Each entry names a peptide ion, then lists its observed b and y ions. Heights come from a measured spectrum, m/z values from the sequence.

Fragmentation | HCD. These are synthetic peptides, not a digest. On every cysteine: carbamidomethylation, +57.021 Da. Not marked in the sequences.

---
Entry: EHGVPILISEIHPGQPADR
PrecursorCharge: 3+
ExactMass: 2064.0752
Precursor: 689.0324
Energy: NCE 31
peaks:
  - Mz: 175.119
    ab: 38
    ann: "y1+"
  - Mz: 181.095
    ab: 1
    ann: "y3++"
  - Mz: 212.103
    ab: 2
    ann: "b4++"
  - Mz: 267.109
    ab: 57
    ann: "b2+"
  - Mz: 290.146
    ab: 4
    ann: "y2+"
  - Mz: 324.130
    ab: 70
    ann: "b3+"
  - Mz: 361.183
    ab: 2
    ann: "y3+"
  - Mz: 370.688
    ab: 7
    ann: "y7++"
  - Mz: 373.713
    ab: 3
    ann: "b7++"
  - Mz: 423.199
    ab: 51
    ann: "b4+"
  - Mz: 430.255
    ab: 2
    ann: "b8++"
  - Mz: 439.217
    ab: 13
    ann: "y8++"
  - Mz: 458.236
    ab: 26
    ann: "y4+"
  - Mz: 473.771
    ab: 1
    ann: "b9++"
  - Mz: 520.251
    ab: 2
    ann: "b5+"
  - Mz: 538.293
    ab: 1
    ann: "b10++"
  - Mz: 586.294
    ab: 3
    ann: "y5+"
  - Mz: 603.797
    ab: 3
    ann: "y11++"
  - Mz: 633.336
    ab: 6
    ann: "b6+"
  - Mz: 643.316
    ab: 9
    ann: "y6+"
  - Mz: 660.339
    ab: 7
    ann: "y12++"
  - Mz: 663.364
    ab: 2
    ann: "b12++"
  - Mz: 716.881
    ab: 25
    ann: "y13++"
  - Mz: 740.369
    ab: 100
    ann: "y7+"
  - Mz: 746.420
    ab: 5
    ann: "b7+"
  - Mz: 773.423
    ab: 4
    ann: "y14++"
  - Mz: 804.431
    ab: 2
    ann: "b15++"
  - Mz: 821.949
    ab: 83
    ann: "y15++"
  - Mz: 859.504
    ab: 8
    ann: "b8+"
  - Mz: 871.483
    ab: 5
    ann: "y16++"
  - Mz: 877.427
    ab: 29
    ann: "y8+"
  - Mz: 899.994
    ab: 14
    ann: "y17++"
  - Mz: 946.536
    ab: 3
    ann: "b9+"
  - Mz: 990.512
    ab: 8
    ann: "y9+"
  - Mz: 1075.578
    ab: 6
    ann: "b10+"
  - Mz: 1119.554
    ab: 6
    ann: "y10+"
  - Mz: 1188.662
    ab: 9
    ann: "b11+"
  - Mz: 1206.586
    ab: 24
    ann: "y11+"
  - Mz: 1319.670
    ab: 8
    ann: "y12+"
  - Mz: 1432.754
    ab: 2
    ann: "y13+"
  - Mz: 1642.891
    ab: 1
    ann: "y15+"

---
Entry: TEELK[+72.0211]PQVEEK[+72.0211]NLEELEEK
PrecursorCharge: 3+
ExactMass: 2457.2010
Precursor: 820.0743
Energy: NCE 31
peaks:
  - Mz: 147.113
    ab: 54
    ann: "y1+"
  - Mz: 203.103
    ab: 46
    ann: "y3++"
  - Mz: 231.098
    ab: 62
    ann: "b2+"
  - Mz: 276.155
    ab: 49
    ann: "y2+"
  - Mz: 360.140
    ab: 100
    ann: "b3+"
  - Mz: 385.700
    ab: 9
    ann: "b6++"
  - Mz: 405.198
    ab: 43
    ann: "y3+"
  - Mz: 445.229
    ab: 35
    ann: "y7++"
  - Mz: 449.729
    ab: 3
    ann: "b7++"
  - Mz: 473.224
    ab: 61
    ann: "b4+"
  - Mz: 518.282
    ab: 33
    ann: "y4+"
  - Mz: 602.309
    ab: 33
    ann: "y9++"
  - Mz: 628.306
    ab: 1
    ann: "b10++"
  - Mz: 647.325
    ab: 43
    ann: "y5+"
  - Mz: 666.830
    ab: 2
    ann: "y10++"
  - Mz: 673.340
    ab: 83
    ann: "b5+"
  - Mz: 770.393
    ab: 11
    ann: "b6+"
  - Mz: 776.367
    ab: 79
    ann: "y6+"
  - Mz: 780.886
    ab: 1
    ann: "y12++"
  - Mz: 785.386
    ab: 3
    ann: "b12++"
  - Mz: 889.451
    ab: 41
    ann: "y7+"
  - Mz: 893.441
    ab: 62
    ann: "y14++"
  - Mz: 898.452
    ab: 25
    ann: "b7+"
  - Mz: 993.499
    ab: 8
    ann: "y15++"
  - Mz: 997.520
    ab: 3
    ann: "b8+"
  - Mz: 1003.494
    ab: 74
    ann: "y8+"
  - Mz: 1126.563
    ab: 7
    ann: "b9+"
  - Mz: 1203.610
    ab: 23
    ann: "y9+"
  - Mz: 1255.605
    ab: 7
    ann: "b10+"
  - Mz: 1332.653
    ab: 11
    ann: "y10+"
  - Mz: 1455.721
    ab: 3
    ann: "b11+"
  - Mz: 1461.696
    ab: 23
    ann: "y11+"
  - Mz: 1560.764
    ab: 16
    ann: "y12+"
  - Mz: 1569.764
    ab: 1
    ann: "b12+"
  - Mz: 1785.875
    ab: 2
    ann: "y14+"

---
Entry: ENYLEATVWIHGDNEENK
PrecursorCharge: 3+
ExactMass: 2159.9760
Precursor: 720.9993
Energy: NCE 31
peaks:
  - Mz: 131.081
    ab: 8
    ann: "y2++"
  - Mz: 147.113
    ab: 54
    ann: "y1+"
  - Mz: 244.093
    ab: 100
    ann: "b2+"
  - Mz: 260.124
    ab: 3
    ann: "y4++"
  - Mz: 261.156
    ab: 45
    ann: "y2+"
  - Mz: 390.198
    ab: 10
    ann: "y3+"
  - Mz: 407.156
    ab: 45
    ann: "b3+"
  - Mz: 471.699
    ab: 15
    ann: "y8++"
  - Mz: 519.241
    ab: 5
    ann: "y4+"
  - Mz: 520.240
    ab: 15
    ann: "b4+"
  - Mz: 528.241
    ab: 2
    ann: "y9++"
  - Mz: 621.281
    ab: 21
    ann: "y10++"
  - Mz: 633.284
    ab: 7
    ann: "y5+"
  - Mz: 670.815
    ab: 13
    ann: "y11++"
  - Mz: 720.320
    ab: 2
    ann: "b6+"
  - Mz: 756.857
    ab: 51
    ann: "y13++"
  - Mz: 805.332
    ab: 56
    ann: "y7+"
  - Mz: 821.368
    ab: 43
    ann: "b7+"
  - Mz: 821.379
    ab: 43
    ann: "y14++"
  - Mz: 821.878
    ab: 44
    ann: "b14++"
  - Mz: 877.921
    ab: 45
    ann: "y15++"
  - Mz: 886.400
    ab: 4
    ann: "b15++"
  - Mz: 942.391
    ab: 91
    ann: "y8+"
  - Mz: 959.453
    ab: 14
    ann: "y16++"
  - Mz: 1016.474
    ab: 2
    ann: "y17++"
  - Mz: 1055.475
    ab: 29
    ann: "y9+"
  - Mz: 1106.515
    ab: 2
    ann: "b9+"
  - Mz: 1241.555
    ab: 35
    ann: "y10+"
  - Mz: 1340.623
    ab: 6
    ann: "y11+"
  - Mz: 1441.671
    ab: 1
    ann: "y12+"
  - Mz: 1512.708
    ab: 1
    ann: "y13+"
  - Mz: 1642.750
    ab: 2
    ann: "b14+"

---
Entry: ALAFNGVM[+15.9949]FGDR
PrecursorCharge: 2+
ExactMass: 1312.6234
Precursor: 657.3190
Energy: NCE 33
peaks:
  - Mz: 175.119
    ab: 30
    ann: "y1+"
  - Mz: 185.128
    ab: 100
    ann: "b2+"
  - Mz: 256.166
    ab: 41
    ann: "b3+"
  - Mz: 290.146
    ab: 3
    ann: "y2+"
  - Mz: 347.167
    ab: 12
    ann: "y3+"
  - Mz: 403.234
    ab: 2
    ann: "b4+"
  - Mz: 456.206
    ab: 3
    ann: "y8++"
  - Mz: 494.236
    ab: 19
    ann: "y4+"
  - Mz: 529.740
    ab: 2
    ann: "y9++"
  - Mz: 565.258
    ab: 2
    ann: "y10++"
  - Mz: 641.271
    ab: 33
    ann: "y5+"
  - Mz: 740.340
    ab: 8
    ann: "y6+"
  - Mz: 797.361
    ab: 43
    ann: "y7+"
  - Mz: 911.404
    ab: 47
    ann: "y8+"
  - Mz: 1058.472
    ab: 28
    ann: "y9+"
  - Mz: 1129.510
    ab: 21
    ann: "y10+"